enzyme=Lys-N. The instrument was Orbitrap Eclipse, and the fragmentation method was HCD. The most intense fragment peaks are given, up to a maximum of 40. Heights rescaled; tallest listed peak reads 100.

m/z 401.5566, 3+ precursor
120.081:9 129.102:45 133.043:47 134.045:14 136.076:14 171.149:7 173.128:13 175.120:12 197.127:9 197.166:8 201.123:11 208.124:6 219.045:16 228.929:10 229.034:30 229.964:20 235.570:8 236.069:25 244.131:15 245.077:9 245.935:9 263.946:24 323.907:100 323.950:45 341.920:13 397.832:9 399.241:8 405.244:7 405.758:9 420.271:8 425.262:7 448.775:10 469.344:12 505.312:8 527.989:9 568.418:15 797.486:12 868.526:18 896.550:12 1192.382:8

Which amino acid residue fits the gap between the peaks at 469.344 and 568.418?
It works out to 99.074, which fits valine (V) (residue mass 99.068).

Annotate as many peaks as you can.
y_2+ +C[+57.0215]G at 236.07, b_2++ +KK at 129.10, b_4+ +LV at 469.34, b_5+ +V at 568.42, b_8++ +VGD at 420.27, b_9+ +G at 896.55, b_9++ at 448.78, immonium C(cam) at 133.04

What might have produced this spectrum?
{"KKLVVVGDGAC[+57.0215]G": "confident, 99%"}